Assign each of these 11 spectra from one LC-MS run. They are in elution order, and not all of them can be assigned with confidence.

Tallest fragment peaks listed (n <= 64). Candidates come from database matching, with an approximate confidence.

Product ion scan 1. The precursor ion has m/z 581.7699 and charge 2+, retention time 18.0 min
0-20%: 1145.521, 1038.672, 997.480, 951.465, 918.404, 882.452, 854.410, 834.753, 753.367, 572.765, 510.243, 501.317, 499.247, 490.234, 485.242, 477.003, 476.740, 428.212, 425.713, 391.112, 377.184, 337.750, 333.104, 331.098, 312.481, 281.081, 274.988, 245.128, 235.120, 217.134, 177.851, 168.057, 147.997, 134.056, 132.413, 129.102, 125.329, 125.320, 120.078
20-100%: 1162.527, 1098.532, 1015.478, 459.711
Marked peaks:
  281.081 y2 +DM[+15.9949]
  918.404 y7
  459.711 y7(2+)
  1015.478 y8 +P
  245.128 b2 +FP
  882.452 b7
  997.480 b8 +D
  499.247 b8(2+)
  854.410 y7-CH4SO
  951.465 y8-CH4SO
  490.234 b8-H2O(2+)
  217.134 a2
  572.765 p-H2O(2+)
  1162.527 p
  510.243 internal HRSE
Interpretation: FPHRSEKDM[+15.9949]
Confidence in the match: 60%
Lower-ranked matches: nothing close
Neutral mass: 1161.525 Da

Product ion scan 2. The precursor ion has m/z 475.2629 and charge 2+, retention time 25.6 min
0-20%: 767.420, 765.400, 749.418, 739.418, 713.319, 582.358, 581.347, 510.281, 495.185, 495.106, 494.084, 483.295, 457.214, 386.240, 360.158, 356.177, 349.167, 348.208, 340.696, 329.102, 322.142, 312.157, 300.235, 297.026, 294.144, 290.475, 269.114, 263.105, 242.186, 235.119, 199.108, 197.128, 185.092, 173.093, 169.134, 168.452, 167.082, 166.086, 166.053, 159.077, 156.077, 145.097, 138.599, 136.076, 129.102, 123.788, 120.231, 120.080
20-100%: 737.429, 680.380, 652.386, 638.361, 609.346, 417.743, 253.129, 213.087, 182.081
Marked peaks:
  156.077 y1 +H
  253.129 y2 +P
  581.347 y5 +SLK
  638.361 y6 +G
  737.429 y7 +V
  417.743 y8(2+) +P
  213.087 b2 +DP
  312.157 b3 +V
  235.119 y2-H2O
  294.144 b3-H2O
  185.092 a2
  386.240 internal GSLK
  582.358 internal PVGSLK
Interpretation: DPVGSLKPH
Confidence in the match: 98%
Lower-ranked matches: nothing close
Mass error: +8.8 ppm | Share of listed intensity explained: 42% | From protein: Transcription factor Jun (JUN, P05412) | Residues: 44-52 | Neutral mass: 948.511 Da

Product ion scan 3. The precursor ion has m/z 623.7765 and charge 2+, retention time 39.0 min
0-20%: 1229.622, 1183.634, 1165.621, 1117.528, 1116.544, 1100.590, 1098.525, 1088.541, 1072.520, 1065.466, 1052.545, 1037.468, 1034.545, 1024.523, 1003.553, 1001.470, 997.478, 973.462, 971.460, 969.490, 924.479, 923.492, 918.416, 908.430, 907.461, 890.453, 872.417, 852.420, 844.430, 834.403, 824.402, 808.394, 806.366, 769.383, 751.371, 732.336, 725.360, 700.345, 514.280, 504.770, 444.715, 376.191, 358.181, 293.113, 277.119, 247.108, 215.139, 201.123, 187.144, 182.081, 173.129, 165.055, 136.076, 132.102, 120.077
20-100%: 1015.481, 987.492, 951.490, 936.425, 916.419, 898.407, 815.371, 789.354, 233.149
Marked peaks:
  182.081 y1 +Y
  732.336 b6
  789.354 b7 +G
  936.425 b8 +F
  1065.466 b9 +E
  293.113 y2-H2O
  725.360 b7-CH4SO
  918.416 b8-H2O
  1001.470 b9-CH4SO
  908.430 a8
  1037.468 a9
  136.076 imm. Y
Interpretation: M[+15.9949]LREEGGFEY
Confidence in the match: 85%
Lower-ranked matches: nothing close
Mass error: +3.9 ppm | Share of listed intensity explained: 17% | From protein: Coatomer subunit gamma-1 (COPG1, Q9Y678) | Residues: 404-413 | Neutral mass: 1245.538 Da
Likely co-fragmented peptide: M[+15.9949]PIREGDTVTL, charge 2, m/z 624.32; its peaks: y1 132.102, y2 233.149, b3 358.181, b4 514.280, b6 700.345, b7 815.371, y8 890.453, b8 916.419, b9 1015.481, y10 1100.590

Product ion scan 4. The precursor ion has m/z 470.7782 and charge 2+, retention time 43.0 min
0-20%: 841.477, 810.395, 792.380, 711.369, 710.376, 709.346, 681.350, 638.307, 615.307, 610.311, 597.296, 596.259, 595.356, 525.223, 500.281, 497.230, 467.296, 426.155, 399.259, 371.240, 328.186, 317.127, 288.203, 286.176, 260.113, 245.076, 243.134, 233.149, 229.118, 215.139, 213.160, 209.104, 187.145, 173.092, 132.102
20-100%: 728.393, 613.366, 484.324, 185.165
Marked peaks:
  132.102 y1 +L
  288.203 y2 +R
  484.324 y4 +PV
  613.366 y5 +E
  728.393 y6 +D
  841.477 y7 +I
  213.160 b2 +VI
  328.186 b3 +D
  467.296 y4-NH3
  595.356 y5-H2O
  710.376 y6-H2O
  711.369 y6-NH3
  185.165 a2
  229.118 internal ID
  245.076 internal DE
Interpretation: VIDEPVRL
Confidence in the match: 95%
Lower-ranked matches: nothing close
Mass error: +3.1 ppm | Share of listed intensity explained: 74% | From protein: Proliferation marker protein Ki-67 (MKI67, P46013) | Residues: 75-82 | Neutral mass: 939.542 Da

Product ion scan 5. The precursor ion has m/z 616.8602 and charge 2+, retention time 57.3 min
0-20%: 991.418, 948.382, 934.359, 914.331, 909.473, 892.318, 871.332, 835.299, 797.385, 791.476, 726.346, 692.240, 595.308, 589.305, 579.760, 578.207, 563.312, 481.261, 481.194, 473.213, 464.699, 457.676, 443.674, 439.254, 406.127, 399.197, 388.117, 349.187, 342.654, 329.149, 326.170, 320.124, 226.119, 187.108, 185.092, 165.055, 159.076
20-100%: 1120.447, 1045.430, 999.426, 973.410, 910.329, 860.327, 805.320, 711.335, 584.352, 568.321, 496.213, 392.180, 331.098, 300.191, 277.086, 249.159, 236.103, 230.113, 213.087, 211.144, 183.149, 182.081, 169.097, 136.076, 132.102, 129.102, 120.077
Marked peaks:
  182.081 y1 +Y
  329.149 y2 +F
  211.144 b2 +LP
  791.476 b8
  183.149 a2
  136.076 imm. Y
Interpretation: LPLGPNKALFY
Confidence in the match: 80%
Lower-ranked matches: nothing close
Neutral mass: 1231.706 Da

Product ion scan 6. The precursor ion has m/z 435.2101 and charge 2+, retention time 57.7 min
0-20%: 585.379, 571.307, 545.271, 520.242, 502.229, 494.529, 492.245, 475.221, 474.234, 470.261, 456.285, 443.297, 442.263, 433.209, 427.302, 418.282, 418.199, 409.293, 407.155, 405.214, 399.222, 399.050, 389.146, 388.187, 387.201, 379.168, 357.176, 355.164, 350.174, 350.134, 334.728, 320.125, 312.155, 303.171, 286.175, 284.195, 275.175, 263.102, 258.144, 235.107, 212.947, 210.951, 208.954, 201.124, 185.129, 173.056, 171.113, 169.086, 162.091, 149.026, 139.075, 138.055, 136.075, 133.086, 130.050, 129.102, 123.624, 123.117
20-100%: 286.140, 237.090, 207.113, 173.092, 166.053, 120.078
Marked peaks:
  166.053 y1 +M[+15.9949]
  237.090 y2 +A
  350.174 y3 +I
  235.107 b2 +SF
  350.134 b3 +D
  407.155 b4 +G
  520.242 b5 +I
  173.092 y2-CH4SO
  286.175 y3-CH4SO
  571.307 y6-CH4SO
  389.146 b4-H2O
  502.229 b5-H2O
  207.113 a2
  492.245 a5
  171.113 internal GI
  173.056 internal DG
  185.129 internal IA
  263.102 internal FD
  284.195 internal GII
  286.140 internal DGI
  320.125 internal FDG
  399.222 internal DGII
  433.209 internal FDGI
Interpretation: SFDGIIAM[+15.9949]
Confidence in the match: 95%
Lower-ranked matches: nothing close
Mass error: +6.4 ppm | Share of listed intensity explained: 72% | From protein: Transcription elongation factor SPT4 (SUPT4H1, P63272) | Residues: 56-63 | Neutral mass: 868.406 Da

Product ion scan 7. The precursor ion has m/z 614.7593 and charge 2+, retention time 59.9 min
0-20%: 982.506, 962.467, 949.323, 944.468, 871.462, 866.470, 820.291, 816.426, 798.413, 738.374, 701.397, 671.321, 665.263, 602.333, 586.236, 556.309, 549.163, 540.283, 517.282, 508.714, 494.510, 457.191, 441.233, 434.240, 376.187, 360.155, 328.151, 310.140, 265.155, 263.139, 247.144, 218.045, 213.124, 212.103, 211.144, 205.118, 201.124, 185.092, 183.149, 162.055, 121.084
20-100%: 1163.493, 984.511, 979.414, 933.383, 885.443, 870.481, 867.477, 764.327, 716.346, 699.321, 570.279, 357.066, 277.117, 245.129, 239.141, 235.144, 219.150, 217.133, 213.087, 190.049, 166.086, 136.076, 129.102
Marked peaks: none made
Interpretation: unassigned
Neutral mass: 1227.504 Da

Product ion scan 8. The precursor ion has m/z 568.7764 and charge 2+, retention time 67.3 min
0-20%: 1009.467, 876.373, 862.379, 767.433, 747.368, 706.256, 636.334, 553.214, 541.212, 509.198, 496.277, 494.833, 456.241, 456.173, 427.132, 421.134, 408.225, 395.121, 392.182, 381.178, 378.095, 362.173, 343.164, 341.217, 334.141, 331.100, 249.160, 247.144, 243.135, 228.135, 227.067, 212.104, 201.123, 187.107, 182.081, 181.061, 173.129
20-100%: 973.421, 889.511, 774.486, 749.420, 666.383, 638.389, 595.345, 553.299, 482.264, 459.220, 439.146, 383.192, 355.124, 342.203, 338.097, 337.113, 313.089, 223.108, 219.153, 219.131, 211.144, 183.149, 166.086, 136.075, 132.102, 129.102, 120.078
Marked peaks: none made
Interpretation: no reliable match
Neutral mass: 1135.538 Da

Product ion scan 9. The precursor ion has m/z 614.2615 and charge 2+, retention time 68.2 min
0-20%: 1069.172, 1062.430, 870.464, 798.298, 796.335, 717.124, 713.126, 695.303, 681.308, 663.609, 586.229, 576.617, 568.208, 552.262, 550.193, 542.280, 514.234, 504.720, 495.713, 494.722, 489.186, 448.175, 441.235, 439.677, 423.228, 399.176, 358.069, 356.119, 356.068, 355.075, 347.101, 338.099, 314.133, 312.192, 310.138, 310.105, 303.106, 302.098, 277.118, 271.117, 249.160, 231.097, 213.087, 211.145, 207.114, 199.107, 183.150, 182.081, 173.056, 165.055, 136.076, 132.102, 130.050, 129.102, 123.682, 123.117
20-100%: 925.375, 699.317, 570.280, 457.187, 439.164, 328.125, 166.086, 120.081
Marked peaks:
  166.086 y1 +F
  423.228 b4
  552.262 b5 +E
  681.308 b6 +E
  796.335 b7 +D
  925.375 b8 +E
  1062.430 b9 +H
  120.081 imm. F
Interpretation: PPVEEEDEHF
Confidence in the match: 65%
Lower-ranked matches: nothing close
Neutral mass: 1226.508 Da

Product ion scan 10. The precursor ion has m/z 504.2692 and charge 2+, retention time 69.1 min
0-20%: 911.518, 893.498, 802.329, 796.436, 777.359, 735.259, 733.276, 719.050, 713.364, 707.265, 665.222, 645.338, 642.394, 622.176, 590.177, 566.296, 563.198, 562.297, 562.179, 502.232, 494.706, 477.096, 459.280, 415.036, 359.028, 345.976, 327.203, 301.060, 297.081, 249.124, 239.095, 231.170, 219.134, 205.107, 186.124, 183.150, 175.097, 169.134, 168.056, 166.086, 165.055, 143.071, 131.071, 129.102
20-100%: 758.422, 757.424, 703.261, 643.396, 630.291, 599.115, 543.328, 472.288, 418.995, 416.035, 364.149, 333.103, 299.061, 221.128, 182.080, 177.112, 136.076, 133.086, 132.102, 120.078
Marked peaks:
  132.102 y1 +L
  231.170 y2 +V
  502.232 b5
  630.291 b6 +Q
  777.359 b7 +F
  566.296 b6-CH4SO
  713.364 b7-CH4SO
Interpretation: M[+15.9949]PSVAQFVL
Confidence in the match: 50%
Lower-ranked matches: nothing close
Neutral mass: 1006.524 Da

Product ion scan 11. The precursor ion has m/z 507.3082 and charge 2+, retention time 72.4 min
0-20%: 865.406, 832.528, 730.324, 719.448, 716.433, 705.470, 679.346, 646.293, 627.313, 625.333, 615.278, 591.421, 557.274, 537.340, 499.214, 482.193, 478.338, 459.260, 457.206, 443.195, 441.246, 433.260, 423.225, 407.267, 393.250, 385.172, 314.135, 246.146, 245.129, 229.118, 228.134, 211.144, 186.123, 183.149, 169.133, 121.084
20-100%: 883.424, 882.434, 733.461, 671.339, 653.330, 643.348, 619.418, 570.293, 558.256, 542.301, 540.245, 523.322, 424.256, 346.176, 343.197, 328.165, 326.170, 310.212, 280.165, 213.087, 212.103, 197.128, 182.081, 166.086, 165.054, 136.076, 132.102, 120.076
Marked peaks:
  182.081 y1 +Y
  228.134 b2 +QV
  537.340 b5 +PIV
  733.461 b7 +PV
  832.528 b8 +V
  459.260 y4-H2O
  716.433 b7-NH3
  705.470 a7
  136.076 imm. Y
Interpretation: QVPIVPVVY
Confidence in the match: 65%
Lower-ranked matches: nothing close
Neutral mass: 1012.602 Da

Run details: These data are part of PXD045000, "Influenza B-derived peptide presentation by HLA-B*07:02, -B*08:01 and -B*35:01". Derived from Homo sapiens. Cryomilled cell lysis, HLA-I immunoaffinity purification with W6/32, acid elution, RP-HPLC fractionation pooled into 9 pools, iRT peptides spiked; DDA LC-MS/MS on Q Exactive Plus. Recorded for this sample: strain: C1R.B*35:01; material: B-lymphoblastoid cells; genotype: transfected with HLA-B*35:01; treatment: uninfected; extract: HLA class I peptides immunopurified with W6/32 antibody; fraction: pool 8. Enzyme field: none; sample not digested.